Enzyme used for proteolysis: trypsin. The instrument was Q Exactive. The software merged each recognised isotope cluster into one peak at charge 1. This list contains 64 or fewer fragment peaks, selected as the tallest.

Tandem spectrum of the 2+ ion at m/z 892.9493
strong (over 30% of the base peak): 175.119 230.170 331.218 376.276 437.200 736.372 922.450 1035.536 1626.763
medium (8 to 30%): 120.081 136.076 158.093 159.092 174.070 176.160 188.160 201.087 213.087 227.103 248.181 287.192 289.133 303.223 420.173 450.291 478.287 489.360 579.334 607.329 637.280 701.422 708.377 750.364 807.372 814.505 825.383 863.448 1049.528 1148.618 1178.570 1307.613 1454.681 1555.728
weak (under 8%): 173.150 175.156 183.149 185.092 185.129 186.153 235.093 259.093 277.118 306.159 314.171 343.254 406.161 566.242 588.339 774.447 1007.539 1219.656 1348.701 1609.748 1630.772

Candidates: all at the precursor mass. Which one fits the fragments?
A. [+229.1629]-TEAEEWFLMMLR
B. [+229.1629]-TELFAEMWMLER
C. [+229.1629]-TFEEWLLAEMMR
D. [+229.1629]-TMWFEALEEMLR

Answer: C
Number of matched b and y ions: 3 for A, 3 for B, 20 for C and 3 for D.

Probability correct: 0.99
Identified fragments:
- Imm-F, 120.081
- y1-NH3, 158.093
- Imm-W, 159.092
- y1, 175.119
- int(LA), 185.129
- int(AE), 201.087
- whole tag, 230.170
- int(EE), 259.093
- int(FE), 277.118
- y2-NH3, 289.133
- a1, 303.223
- y2, 306.159
- int(LAE), 314.171
- b1, 331.218
- int(FEE), 406.161
- y3-NH3, 420.173
- y3, 437.200
- a2, 450.291
- b2, 478.287
- y4, 566.242
- a3, 579.334
- b3, 607.329
- y5, 637.280
- a4, 708.377
- b4, 736.372
- y6, 750.364
- y7, 863.448
- b5, 922.450
- a6, 1007.539
- b6, 1035.536
- y8, 1049.528
- b7, 1148.618
- y9, 1178.570
- b8, 1219.656
- y10, 1307.613
- b9, 1348.701
- y11, 1454.681